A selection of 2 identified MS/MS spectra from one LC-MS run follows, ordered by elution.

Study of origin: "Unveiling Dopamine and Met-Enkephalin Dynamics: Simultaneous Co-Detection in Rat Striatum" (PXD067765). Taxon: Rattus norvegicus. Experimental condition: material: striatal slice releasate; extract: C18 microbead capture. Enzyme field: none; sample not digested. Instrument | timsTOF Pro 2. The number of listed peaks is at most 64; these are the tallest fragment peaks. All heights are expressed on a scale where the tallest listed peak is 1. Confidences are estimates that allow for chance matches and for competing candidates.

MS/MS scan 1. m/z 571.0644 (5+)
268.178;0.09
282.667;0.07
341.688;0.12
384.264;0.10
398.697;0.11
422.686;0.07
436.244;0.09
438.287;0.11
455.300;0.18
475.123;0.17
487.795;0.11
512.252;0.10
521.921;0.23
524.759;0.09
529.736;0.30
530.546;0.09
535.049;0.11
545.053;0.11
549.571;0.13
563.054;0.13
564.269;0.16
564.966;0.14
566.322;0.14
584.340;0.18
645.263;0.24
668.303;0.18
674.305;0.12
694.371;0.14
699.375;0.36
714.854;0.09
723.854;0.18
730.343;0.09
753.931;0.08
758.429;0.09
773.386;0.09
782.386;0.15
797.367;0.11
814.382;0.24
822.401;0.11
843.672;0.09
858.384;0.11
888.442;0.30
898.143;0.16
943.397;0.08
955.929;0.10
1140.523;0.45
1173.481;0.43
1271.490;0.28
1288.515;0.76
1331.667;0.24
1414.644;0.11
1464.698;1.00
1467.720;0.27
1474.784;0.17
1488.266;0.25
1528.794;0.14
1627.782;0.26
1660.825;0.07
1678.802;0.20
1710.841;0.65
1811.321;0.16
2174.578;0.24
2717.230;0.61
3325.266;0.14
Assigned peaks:
- 1464.698: y12
- 782.386: y13++ +V
- 521.921: y13+++
- 1678.802: y14 +D
- 384.264: b3 +KRV
- 455.300: b4 +A
- 584.340: b5 +E
- 699.375: b6 +D
- 814.382: b7 +D
- 529.736: b9++ +ED
- 1173.481: b10 +D
- 1288.515: b11 +D
- 475.123: y4-H2O
- 723.854: y12-H2O++
- 773.386: y13-H2O++
- 1660.825: y14-H2O
- 268.178: b2-NH3
- 438.287: b4-NH3
- 566.322: b5-H2O
- 797.367: b7-NH3
- 398.697: b7-H2O++
- 1271.490: b11-NH3
Interpretation: KRVAEDDEDDDVETKKQKKTDEDD
Certainty: good
Formula: C114H187N33O52

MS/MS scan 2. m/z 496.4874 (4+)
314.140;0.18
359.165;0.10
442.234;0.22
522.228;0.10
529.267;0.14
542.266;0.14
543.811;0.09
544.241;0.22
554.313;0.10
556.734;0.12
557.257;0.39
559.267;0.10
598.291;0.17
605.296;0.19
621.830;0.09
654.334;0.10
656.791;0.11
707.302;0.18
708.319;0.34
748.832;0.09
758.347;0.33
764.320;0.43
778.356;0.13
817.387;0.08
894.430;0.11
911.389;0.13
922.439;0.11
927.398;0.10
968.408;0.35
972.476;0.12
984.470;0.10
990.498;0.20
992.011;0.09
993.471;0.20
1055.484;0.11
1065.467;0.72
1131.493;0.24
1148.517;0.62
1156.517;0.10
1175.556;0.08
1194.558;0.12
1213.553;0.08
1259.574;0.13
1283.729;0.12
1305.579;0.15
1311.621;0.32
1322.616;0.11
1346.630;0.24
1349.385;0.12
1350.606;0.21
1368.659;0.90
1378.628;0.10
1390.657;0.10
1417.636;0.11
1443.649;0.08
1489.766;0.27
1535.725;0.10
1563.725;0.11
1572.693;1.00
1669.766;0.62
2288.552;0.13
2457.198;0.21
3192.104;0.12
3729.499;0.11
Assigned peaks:
- 314.140: y3 +SAH
- 442.234: y4 +K
- 605.296: y5 +Y
- 1148.517: y11
- 1311.621: y12 +Y
- 1368.659: y13 +G
- 758.347: y14++ +F
- 1572.693: y15 +G
- 1378.628: b14
- 1669.766: b16 +YK
- 557.257: b16+++
- 1131.493: y11-NH3
- 1350.606: y13-H2O
- 778.356: y15-NH3++
- 598.291: b6-NH3
- 654.334: b7-H2O
- 817.387: b8-H2O
- 359.165: internal PGFG
- 522.228: internal PGFGY
Interpretation: GQKPGFGYGGRASDYKSAH
Certainty: good
Formula: C87H127N27O27